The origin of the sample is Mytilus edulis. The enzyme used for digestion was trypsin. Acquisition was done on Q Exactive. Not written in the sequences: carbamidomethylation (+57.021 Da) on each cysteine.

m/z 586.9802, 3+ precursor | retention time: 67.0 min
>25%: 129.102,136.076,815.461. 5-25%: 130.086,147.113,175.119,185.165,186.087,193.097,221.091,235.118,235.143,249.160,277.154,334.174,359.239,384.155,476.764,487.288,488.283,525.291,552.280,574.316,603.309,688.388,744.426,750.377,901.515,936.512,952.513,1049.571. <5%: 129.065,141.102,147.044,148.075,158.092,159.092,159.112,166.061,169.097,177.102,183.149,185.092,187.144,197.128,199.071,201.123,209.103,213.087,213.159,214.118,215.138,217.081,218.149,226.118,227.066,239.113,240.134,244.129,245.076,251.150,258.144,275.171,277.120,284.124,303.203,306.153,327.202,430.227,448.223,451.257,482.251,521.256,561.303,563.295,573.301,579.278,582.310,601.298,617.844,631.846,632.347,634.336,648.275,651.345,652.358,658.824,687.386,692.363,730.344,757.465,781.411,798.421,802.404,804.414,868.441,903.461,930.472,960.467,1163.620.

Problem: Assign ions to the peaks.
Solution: 147.113 [y1], 303.203 [y3], 487.288 [y5], 574.316 [y6], 744.426 [y8], 815.461 [y9], 952.513 [y10], 476.764 [y10 2+], 1049.571 [y11], 525.291 [y11 2+], 1163.620 [y12], 582.310 [y12 2+], 631.846 [y13 2+], 688.388 [y14 2+], 798.421 [y16 2+], 221.091 [b2], 384.155 [b3], 129.102 [y1-H2O], 130.086 [y1-NH3], 235.143 [y5-H2O 2+], 573.301 [y12-H2O 2+], 193.097 [a2], 129.065 [AG internal], 185.092 [SP internal], 185.165 [LV-CO internal], 201.123 [LS internal], 209.103 [HA internal], 213.159 [LV internal], 214.118 [VN internal], 226.118 [SGV-H2O internal], 235.118 [PH internal], 240.134 [GLS-H2O internal], 244.129 [SGV internal], 249.160 [YL-CO internal], 258.144 [GLS internal], 277.154 [YL internal], 306.153 [PHA internal], 327.202 [LVN internal], 334.174 [GYL internal], 563.295 [PHAGLS internal], 136.076 [immonium Y], 632.347 [y13 2+ iso1]

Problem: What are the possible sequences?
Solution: YGYLVNPHAGLSPSGVK
How sure: almost certain

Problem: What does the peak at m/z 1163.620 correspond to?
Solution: That's y12 at m/z 1163.620, in other words the last 12 residues (NPHAGLSPSGVK), charge 1+.

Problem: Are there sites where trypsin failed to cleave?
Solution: There are none.